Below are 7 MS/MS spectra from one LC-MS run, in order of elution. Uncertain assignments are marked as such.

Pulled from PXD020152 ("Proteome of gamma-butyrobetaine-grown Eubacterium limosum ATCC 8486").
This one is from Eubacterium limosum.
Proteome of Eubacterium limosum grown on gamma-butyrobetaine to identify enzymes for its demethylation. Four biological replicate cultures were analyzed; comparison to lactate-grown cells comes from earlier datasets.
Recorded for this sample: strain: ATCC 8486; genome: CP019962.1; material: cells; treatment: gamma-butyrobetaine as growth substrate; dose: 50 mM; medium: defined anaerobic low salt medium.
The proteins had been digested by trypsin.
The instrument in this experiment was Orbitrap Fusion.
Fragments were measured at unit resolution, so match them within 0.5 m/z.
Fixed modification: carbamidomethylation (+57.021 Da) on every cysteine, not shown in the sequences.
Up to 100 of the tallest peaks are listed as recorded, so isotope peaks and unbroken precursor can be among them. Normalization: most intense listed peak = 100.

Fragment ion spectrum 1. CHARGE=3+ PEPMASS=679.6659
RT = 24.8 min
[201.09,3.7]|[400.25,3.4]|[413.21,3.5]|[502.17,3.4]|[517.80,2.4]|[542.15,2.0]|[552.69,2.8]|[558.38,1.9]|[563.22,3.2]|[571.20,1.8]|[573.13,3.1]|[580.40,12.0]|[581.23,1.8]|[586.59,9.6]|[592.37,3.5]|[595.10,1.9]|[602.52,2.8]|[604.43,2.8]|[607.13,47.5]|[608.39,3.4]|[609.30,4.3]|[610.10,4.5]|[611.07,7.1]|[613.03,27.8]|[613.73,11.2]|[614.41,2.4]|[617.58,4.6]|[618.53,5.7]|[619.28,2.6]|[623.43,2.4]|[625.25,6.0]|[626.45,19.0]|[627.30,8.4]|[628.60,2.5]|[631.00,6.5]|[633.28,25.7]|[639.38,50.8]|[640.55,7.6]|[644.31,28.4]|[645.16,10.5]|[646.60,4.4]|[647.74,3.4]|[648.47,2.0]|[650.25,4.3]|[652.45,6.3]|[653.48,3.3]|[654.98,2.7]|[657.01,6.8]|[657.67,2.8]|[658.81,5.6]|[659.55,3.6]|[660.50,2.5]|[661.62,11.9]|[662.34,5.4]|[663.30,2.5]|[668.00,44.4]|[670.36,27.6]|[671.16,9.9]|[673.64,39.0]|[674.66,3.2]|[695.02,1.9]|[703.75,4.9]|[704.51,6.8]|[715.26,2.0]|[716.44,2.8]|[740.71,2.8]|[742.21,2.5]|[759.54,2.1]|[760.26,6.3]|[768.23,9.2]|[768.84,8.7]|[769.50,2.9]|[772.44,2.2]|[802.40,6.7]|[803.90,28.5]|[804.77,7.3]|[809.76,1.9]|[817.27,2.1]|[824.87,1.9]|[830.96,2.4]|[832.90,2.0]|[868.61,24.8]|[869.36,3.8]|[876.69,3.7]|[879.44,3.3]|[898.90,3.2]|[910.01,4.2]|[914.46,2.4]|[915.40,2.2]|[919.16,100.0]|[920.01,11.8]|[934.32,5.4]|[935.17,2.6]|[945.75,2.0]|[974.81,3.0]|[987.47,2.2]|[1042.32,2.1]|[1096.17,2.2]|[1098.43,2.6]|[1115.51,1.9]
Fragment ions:
m/z 644.31: y6
m/z 802.40: y8 +SA
m/z 639.38: y13^2+
m/z 768.23: y15^2+ +EE
m/z 803.90: y16^2+ +A
m/z 868.61: y17^2+ +E
m/z 919.16: y18^2+ +T
m/z 201.09: b2 +AE
m/z 502.17: b5 +TEA
m/z 760.26: b7 +EE
m/z 817.27: b8 +G
m/z 914.46: b9 +P
m/z 661.62: b13^2+
m/z 626.45: y6-H2O
m/z 607.13: y18-H2O^3+
m/z 413.21: b4-H2O
m/z 673.64: precursor-H2O^3+
m/z 627.30: y6-H2O M+1
m/z 645.16: y6 M+1
Rank 1: AETEAEEGPHAISASPLAEK 0.99
Modifications: none; Chemical formula: C86H137N23O34; Calculated monoisotopic mass: 2035.9698 Da; Error: +3.0 ppm; Neutral mass: 2035.976 Da

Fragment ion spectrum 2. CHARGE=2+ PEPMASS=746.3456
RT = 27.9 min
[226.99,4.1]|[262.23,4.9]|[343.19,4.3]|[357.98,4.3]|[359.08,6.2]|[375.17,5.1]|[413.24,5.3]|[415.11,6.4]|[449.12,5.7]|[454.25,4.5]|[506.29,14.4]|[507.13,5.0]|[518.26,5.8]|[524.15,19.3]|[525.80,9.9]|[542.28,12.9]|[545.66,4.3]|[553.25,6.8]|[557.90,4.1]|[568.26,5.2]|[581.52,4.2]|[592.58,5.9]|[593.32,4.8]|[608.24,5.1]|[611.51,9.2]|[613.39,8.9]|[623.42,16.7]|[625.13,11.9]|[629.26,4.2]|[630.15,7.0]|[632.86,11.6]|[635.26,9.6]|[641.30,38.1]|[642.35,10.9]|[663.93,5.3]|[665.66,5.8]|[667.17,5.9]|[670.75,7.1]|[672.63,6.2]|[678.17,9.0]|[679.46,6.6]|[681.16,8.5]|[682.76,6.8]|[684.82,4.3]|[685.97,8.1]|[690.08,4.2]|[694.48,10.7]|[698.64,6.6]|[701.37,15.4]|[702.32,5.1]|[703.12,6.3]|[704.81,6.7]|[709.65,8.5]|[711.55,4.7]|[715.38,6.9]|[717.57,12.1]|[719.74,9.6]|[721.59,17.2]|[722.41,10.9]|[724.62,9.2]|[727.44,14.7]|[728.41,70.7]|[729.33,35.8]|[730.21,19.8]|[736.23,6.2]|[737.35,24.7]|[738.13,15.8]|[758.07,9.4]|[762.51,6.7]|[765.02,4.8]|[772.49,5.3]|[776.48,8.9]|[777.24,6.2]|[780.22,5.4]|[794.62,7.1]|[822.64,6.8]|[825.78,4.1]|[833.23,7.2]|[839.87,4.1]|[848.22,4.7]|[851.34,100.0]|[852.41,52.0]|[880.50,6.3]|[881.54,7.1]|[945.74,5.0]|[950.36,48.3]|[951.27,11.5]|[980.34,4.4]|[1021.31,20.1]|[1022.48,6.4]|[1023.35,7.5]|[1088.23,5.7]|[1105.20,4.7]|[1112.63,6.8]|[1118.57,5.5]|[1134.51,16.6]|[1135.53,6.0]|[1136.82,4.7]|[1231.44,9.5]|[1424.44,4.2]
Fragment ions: none made
Rank 1: unassigned
Neutral mass: 1490.677 Da

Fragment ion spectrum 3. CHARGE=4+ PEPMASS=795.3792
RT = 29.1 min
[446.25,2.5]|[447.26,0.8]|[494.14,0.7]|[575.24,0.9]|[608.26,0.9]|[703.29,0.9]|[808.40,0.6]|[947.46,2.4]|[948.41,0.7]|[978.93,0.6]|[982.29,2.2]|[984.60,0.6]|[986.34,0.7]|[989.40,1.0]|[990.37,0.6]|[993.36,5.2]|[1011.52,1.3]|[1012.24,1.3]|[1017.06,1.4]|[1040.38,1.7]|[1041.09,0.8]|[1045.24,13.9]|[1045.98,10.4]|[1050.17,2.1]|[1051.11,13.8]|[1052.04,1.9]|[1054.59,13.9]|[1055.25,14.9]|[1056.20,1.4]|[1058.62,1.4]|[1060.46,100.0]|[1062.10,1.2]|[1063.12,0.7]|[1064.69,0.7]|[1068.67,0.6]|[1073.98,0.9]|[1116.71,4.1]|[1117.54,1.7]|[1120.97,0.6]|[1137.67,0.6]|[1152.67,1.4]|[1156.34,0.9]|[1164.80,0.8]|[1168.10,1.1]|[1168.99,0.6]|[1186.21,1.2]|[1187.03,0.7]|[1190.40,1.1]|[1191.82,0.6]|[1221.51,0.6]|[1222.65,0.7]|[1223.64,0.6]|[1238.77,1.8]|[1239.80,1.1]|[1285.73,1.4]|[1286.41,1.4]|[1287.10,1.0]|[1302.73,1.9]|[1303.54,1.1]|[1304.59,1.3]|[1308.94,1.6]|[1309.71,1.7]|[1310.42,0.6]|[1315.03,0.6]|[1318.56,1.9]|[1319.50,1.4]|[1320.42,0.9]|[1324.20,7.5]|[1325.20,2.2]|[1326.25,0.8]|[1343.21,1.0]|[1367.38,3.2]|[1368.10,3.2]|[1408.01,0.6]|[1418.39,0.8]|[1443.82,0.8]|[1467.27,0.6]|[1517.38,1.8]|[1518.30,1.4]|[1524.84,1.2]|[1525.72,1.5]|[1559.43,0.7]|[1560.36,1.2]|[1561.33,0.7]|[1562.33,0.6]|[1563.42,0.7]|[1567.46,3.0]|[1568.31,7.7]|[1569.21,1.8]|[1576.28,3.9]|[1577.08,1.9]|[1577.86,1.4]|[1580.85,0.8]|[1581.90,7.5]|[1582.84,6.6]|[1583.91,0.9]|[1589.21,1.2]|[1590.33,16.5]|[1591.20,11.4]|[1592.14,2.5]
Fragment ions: none made
Rank 1: none found
Neutral mass: 3177.488 Da

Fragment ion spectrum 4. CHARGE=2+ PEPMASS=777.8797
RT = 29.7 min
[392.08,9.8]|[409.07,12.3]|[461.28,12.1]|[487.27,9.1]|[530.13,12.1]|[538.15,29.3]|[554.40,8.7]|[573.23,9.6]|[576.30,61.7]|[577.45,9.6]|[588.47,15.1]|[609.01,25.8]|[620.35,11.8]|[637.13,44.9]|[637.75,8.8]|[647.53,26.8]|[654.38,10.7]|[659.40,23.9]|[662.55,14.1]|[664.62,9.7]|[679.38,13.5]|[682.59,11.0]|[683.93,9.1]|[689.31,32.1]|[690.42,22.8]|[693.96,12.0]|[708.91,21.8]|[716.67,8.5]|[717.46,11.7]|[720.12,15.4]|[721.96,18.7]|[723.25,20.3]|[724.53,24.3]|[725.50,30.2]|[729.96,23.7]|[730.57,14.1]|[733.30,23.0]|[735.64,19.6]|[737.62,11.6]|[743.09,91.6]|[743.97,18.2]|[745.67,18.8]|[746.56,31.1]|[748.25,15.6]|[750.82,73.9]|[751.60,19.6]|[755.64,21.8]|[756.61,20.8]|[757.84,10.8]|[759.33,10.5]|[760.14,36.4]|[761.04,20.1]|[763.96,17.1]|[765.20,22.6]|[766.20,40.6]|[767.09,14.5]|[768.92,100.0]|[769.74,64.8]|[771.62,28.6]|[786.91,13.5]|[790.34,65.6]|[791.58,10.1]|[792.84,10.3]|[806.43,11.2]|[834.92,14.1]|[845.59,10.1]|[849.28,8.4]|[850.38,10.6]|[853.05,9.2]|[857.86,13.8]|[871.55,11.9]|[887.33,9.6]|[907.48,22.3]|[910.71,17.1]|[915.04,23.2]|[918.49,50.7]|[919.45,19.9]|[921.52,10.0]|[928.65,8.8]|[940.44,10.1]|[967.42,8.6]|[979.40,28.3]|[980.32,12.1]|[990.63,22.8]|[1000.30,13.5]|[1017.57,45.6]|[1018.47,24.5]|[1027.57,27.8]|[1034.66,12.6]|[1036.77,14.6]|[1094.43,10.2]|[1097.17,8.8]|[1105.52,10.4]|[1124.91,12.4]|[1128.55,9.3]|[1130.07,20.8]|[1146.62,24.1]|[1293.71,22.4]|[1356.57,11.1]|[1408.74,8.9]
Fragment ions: none made
Rank 1: none found
Neutral mass: 1553.745 Da

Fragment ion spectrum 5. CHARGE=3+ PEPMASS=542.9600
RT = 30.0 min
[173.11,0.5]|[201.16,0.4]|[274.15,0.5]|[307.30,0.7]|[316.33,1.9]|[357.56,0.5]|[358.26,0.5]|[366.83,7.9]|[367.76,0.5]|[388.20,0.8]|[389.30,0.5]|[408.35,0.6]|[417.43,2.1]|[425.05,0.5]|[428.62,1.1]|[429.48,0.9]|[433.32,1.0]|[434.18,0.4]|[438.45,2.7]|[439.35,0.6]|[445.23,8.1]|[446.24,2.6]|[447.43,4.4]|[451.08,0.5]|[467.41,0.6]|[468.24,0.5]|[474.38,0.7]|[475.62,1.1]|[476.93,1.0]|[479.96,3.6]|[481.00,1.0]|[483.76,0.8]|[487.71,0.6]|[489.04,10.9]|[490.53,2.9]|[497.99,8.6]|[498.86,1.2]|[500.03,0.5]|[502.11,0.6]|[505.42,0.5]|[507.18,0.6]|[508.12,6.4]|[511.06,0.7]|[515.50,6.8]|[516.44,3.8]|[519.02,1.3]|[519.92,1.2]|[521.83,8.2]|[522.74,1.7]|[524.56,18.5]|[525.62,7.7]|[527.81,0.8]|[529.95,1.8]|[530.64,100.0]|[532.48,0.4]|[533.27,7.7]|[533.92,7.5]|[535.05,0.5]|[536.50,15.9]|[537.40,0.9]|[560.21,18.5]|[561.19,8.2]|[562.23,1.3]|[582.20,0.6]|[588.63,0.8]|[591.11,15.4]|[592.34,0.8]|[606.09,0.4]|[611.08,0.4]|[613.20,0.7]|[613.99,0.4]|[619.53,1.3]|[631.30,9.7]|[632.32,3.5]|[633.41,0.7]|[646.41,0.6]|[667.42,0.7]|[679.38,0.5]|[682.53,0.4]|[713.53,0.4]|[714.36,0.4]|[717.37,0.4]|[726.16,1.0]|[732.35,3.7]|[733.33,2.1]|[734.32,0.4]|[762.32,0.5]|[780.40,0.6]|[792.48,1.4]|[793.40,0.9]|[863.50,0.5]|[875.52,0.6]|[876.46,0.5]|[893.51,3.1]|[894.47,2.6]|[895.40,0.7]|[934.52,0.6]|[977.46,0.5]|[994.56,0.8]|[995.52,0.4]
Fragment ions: none made
Rank 1: no confident match
Neutral mass: 1625.858 Da

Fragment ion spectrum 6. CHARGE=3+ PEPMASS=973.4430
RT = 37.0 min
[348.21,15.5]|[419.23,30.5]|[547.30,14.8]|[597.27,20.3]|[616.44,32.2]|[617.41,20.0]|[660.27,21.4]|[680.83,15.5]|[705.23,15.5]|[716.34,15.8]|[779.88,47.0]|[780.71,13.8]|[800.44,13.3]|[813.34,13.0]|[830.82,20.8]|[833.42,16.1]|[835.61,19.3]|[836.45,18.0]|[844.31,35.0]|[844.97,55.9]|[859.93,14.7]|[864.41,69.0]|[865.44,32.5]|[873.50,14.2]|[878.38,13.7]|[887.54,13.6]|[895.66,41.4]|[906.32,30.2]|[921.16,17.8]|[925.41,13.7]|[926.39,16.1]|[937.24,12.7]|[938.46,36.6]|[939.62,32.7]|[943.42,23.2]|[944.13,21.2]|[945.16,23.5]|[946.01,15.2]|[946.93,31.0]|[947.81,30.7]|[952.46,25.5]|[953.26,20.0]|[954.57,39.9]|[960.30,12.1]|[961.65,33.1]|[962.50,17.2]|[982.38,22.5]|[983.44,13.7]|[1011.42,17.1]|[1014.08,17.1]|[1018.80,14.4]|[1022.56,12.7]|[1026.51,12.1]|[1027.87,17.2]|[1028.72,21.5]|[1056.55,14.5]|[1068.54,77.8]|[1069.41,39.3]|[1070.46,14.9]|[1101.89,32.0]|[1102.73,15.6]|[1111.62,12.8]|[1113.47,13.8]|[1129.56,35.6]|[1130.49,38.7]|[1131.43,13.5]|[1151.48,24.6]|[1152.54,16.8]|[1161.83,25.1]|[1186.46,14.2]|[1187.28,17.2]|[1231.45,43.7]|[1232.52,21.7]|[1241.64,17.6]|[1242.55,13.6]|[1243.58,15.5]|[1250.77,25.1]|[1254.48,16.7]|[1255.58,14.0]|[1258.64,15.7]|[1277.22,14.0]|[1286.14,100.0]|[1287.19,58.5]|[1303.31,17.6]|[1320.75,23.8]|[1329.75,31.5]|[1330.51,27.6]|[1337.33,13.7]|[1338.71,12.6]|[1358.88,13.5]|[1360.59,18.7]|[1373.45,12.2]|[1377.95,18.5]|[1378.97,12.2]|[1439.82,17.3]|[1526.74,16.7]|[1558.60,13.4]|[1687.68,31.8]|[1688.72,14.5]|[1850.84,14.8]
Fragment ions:
m/z 348.21: y3 +SNK
m/z 419.23: y4 +A
m/z 547.30: y5 +Q
m/z 660.27: y6 +L
m/z 864.41: y8 +GM[Oxidation]
m/z 1011.42: y9 +F
m/z 1068.54: y10 +G
m/z 1231.45: y11 +Y
m/z 616.44: y11^2+
m/z 1360.59: y12 +E
m/z 680.83: y12^2+
m/z 716.34: y13^2+ +A
m/z 830.82: y15^2+ +DN
m/z 895.66: y16^2+ +E
m/z 1161.83: y21^2+
m/z 1254.48: y22^2+ +W
m/z 1338.71: y24^2+ +PA
m/z 597.27: b6
m/z 982.38: b10
m/z 1129.56: b11 +F
m/z 1258.64: b12 +E
m/z 1558.60: b15 +DNA
m/z 779.88: b15^2+
m/z 1687.68: b16 +E
m/z 844.31: b16^2+
m/z 1850.84: b17 +Y
m/z 926.39: b17^2+
m/z 954.57: b18^2+ +G
m/z 1027.87: b19^2+ +F
m/z 1056.55: b20^2+ +G
m/z 1186.46: b22^2+ +M[Oxidation]L
m/z 1250.77: b23^2+ +Q
m/z 1286.14: b24^2+ +A
m/z 1329.75: b25^2+ +S
m/z 1111.62: b11-H2O
m/z 835.61: b16-H2O^2+
m/z 1277.22: b24-H2O^2+
m/z 1320.75: b25-H2O^2+
m/z 1241.64: b23-H2O^2+ or b12-NH3
m/z 865.44: y8 M+1
m/z 983.44: b10 M+1
m/z 1069.41: y10 M+1
m/z 1232.52: y11 M+1
m/z 1688.72: b16 M+1
Rank 1: GQGPAWANSLFEDNAEYGFGM[Oxidation]LQASNK 0.99
Modifications: oxidation on M21; Chemical formula: C128H184N34O43S; Calculated monoisotopic mass: 2917.2977 Da; Error: +3.2 ppm; Neutral mass: 2917.307 Da

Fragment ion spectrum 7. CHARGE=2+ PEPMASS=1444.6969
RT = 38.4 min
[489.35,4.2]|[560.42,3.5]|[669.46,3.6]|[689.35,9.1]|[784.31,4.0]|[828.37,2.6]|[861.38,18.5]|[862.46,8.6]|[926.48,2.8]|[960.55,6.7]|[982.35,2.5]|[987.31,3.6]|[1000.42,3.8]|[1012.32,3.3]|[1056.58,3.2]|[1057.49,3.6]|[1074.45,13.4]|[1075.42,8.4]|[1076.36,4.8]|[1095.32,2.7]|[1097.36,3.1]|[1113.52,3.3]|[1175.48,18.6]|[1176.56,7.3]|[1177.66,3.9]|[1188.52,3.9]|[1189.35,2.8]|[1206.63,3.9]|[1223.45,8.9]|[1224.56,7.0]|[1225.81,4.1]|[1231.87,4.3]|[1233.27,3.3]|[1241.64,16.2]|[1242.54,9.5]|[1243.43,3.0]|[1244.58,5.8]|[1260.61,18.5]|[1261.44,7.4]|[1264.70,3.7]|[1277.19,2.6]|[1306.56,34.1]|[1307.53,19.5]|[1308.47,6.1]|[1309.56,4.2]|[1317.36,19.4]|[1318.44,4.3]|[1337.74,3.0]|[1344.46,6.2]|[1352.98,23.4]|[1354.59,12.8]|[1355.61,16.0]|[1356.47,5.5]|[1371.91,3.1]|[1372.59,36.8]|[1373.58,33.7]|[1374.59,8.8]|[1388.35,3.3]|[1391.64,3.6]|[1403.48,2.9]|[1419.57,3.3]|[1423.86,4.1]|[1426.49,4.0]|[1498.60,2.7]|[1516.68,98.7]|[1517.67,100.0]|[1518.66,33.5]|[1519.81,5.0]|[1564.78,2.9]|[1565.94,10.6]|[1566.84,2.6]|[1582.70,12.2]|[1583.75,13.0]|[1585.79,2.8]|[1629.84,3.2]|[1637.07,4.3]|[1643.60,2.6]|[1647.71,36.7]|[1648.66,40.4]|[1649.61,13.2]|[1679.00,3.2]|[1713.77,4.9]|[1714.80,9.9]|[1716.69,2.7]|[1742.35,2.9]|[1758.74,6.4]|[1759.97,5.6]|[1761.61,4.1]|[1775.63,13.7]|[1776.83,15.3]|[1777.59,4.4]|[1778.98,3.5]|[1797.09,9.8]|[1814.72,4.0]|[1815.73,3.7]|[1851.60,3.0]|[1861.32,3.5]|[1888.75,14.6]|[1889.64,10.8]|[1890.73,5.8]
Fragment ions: none made
Rank 1: none found
Neutral mass: 2887.379 Da